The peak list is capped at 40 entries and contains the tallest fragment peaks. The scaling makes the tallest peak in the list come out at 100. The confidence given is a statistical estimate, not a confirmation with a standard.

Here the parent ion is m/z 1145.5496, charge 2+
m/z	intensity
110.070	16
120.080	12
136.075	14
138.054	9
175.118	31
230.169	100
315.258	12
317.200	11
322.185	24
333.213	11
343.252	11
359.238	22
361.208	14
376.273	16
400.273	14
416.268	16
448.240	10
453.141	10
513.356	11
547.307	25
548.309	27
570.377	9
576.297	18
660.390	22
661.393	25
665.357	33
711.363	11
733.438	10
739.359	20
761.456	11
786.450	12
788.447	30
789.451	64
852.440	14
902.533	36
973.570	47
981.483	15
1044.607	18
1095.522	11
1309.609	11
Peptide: (+229.16)-MSQYLENMNIGDTIEFR
Confidence: very strong, 99%
PTMs: a TMT 6/10/11-plex tag on the N-terminus | Theoretical neutral mass: 2289.0972 Da | Precursor mass error: -5.5 ppm | Matched intensity: 42% | Backbone bonds with an ion: 10 of 16 | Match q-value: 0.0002 | Observed mass: 2289.085 Da
Identified fragments: 230.169 -> tag ion; 665.357 -> y5; 175.118 -> y1; 322.185 -> y2; 739.359 -> b4; 576.297 -> b3; 981.483 -> b6; 361.208 -> b1; 136.075 -> immonium Y; 852.440 -> b5; 120.080 -> immonium F; 1095.522 -> b7; 711.363 -> a4; 333.213 -> a1; 1309.609 -> y11; 448.240 -> b2

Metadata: The proteins underwent trypsin digestion. The experiment used HCD for fragmentation.